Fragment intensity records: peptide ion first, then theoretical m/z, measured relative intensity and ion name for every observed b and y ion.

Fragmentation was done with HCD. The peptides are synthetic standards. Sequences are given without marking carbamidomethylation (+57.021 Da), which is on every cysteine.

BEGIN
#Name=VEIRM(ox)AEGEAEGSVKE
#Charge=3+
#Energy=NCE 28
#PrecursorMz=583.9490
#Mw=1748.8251
| M/Z | I | assignment |
| :-: | :-: | :-: |
| 148.060 | 19 | y1+ |
| 229.118 | 75 | b2+ |
| 276.155 | 49 | y2+ |
| 323.173 | 8 | b5++ |
| 324.664 | 3 | y6++ |
| 342.202 | 3 | b3+ |
| 358.692 | 13 | b6++ |
| 360.182 | 16 | y7++ |
| 375.224 | 10 | y3+ |
| 423.213 | 33 | b7++ |
| 424.703 | 1 | y8++ |
| 451.724 | 21 | b8++ |
| 453.214 | 3 | y9++ |
| 462.256 | 12 | y4+ |
| 498.303 | 5 | b4+ |
| 516.245 | 59 | b9++ |
| 519.277 | 100 | y5+ |
| 551.763 | 29 | b10++ |
| 616.285 | 12 | b11++ |
| 644.796 | 6 | b12++ |
| 645.339 | 6 | b5+ |
| 648.320 | 63 | y6+ |
| 688.312 | 4 | b13++ |
| 704.822 | 21 | y13++ |
| 716.376 | 21 | b6+ |
| 719.357 | 73 | y7+ |
| 761.364 | 98 | y14++ |
| 801.893 | 3 | b15++ |
| 825.886 | 49 | y15++ |
| 845.419 | 34 | b7+ |
| 848.400 | 10 | y8+ |
| 902.440 | 21 | b8+ |
| 905.421 | 47 | y9+ |
| 1031.483 | 26 | b9+ |
| 1034.464 | 6 | y10+ |
| 1102.520 | 9 | b10+ |
| 1375.616 | 2 | b13+ |
| 1474.684 | 2 | b14+ |
END

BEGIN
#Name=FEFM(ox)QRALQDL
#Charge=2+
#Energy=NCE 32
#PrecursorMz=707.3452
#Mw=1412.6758
| M/Z | I | assignment |
| :-: | :-: | :-: |
| 132.102 | 23 | y1+ |
| 247.129 | 31 | y2+ |
| 277.118 | 100 | b2+ |
| 375.187 | 16 | y3+ |
| 424.187 | 15 | b3+ |
| 428.195 | 10 | b6++ |
| 463.713 | 12 | b7++ |
| 488.271 | 3 | y4+ |
| 520.255 | 6 | b8++ |
| 569.290 | 2 | y9++ |
| 571.222 | 5 | b4+ |
| 641.798 | 6 | b10++ |
| 715.410 | 22 | y6+ |
| 843.468 | 31 | y7+ |
| 855.382 | 12 | b6+ |
| 990.504 | 27 | y8+ |
| 1039.503 | 45 | b8+ |
| 1137.572 | 42 | y9+ |
| 1167.562 | 14 | b9+ |
| 1266.615 | 7 | y10+ |
| 1282.589 | 7 | b10+ |
END

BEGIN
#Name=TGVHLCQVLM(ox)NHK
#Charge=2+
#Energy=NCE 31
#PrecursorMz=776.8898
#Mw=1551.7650
| M/Z | I | assignment |
| :-: | :-: | :-: |
| 147.113 | 17 | y1+ |
| 159.076 | 7 | b2+ |
| 258.145 | 10 | b3+ |
| 284.172 | 31 | y2+ |
| 395.204 | 93 | b4+ |
| 398.215 | 21 | y3+ |
| 508.288 | 66 | b5+ |
| 545.250 | 21 | y4+ |
| 579.792 | 7 | y9++ |
| 648.321 | 100 | y10++ |
| 658.334 | 28 | y5+ |
| 668.318 | 17 | b6+ |
| 697.855 | 10 | y11++ |
| 703.837 | 14 | b12++ |
| 726.366 | 10 | y12++ |
| 757.403 | 10 | y6+ |
| 796.377 | 24 | b7+ |
| 885.461 | 21 | y7+ |
| 895.445 | 38 | b8+ |
| 1008.530 | 21 | b9+ |
| 1045.492 | 66 | y8+ |
| 1155.565 | 10 | b10+ |
| 1158.576 | 38 | y9+ |
| 1269.608 | 17 | b11+ |
| 1295.635 | 10 | y10+ |
END

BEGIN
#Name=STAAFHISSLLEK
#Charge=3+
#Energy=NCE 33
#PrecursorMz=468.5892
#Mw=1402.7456
| M/Z | I | assignment |
| :-: | :-: | :-: |
| 147.113 | 57 | y1+ |
| 189.087 | 53 | b2+ |
| 260.124 | 2 | b3+ |
| 276.155 | 37 | y2+ |
| 331.161 | 1 | b4+ |
| 389.239 | 21 | y3+ |
| 463.769 | 100 | y8++ |
| 502.324 | 4 | y4+ |
| 537.303 | 37 | y9++ |
| 572.822 | 35 | y10++ |
| 589.356 | 15 | y5+ |
| 608.340 | 76 | y11++ |
| 615.289 | 2 | b6+ |
| 658.864 | 11 | y12++ |
| 676.388 | 78 | y6+ |
| 728.373 | 2 | b7+ |
| 789.472 | 64 | y7+ |
| 815.405 | 1 | b8+ |
| 926.531 | 25 | y8+ |
| 1073.599 | 5 | y9+ |
| 1144.636 | 1 | y10+ |
END

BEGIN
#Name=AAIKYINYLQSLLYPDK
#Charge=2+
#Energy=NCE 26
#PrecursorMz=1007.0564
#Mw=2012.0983
| M/Z | I | assignment |
| :-: | :-: | :-: |
| 147.113 | 7 | y1+ |
| 256.166 | 7 | b3+ |
| 359.193 | 100 | y3+ |
| 384.261 | 11 | b4+ |
| 522.256 | 43 | y4+ |
| 547.324 | 29 | b5+ |
| 635.340 | 11 | y5+ |
| 660.408 | 25 | b6+ |
| 774.451 | 7 | b7+ |
| 835.456 | 11 | y7+ |
| 879.477 | 29 | y14++ |
| 936.019 | 11 | y15++ |
| 937.514 | 7 | b8+ |
| 963.515 | 11 | y8+ |
| 1050.598 | 7 | b9+ |
| 1076.599 | 14 | y9+ |
| 1178.657 | 4 | b10+ |
| 1239.662 | 11 | y10+ |
| 1353.705 | 29 | y11+ |
| 1378.773 | 7 | b12+ |
| 1466.789 | 25 | y12+ |
| 1491.857 | 11 | b13+ |
| 1629.852 | 29 | y13+ |
| 1654.920 | 21 | b14+ |
| 1757.947 | 4 | y14+ |
END

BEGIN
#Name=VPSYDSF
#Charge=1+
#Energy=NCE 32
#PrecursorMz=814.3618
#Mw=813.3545
| M/Z | I | assignment |
| :-: | :-: | :-: |
| 166.086 | 7 | y1+ |
| 197.128 | 44 | b2+ |
| 253.118 | 25 | y2+ |
| 284.160 | 39 | b3+ |
| 368.145 | 11 | y3+ |
| 447.224 | 16 | b4+ |
| 531.209 | 10 | y4+ |
| 562.251 | 43 | b5+ |
| 649.283 | 12 | b6+ |
| 715.293 | 100 | y6+ |
END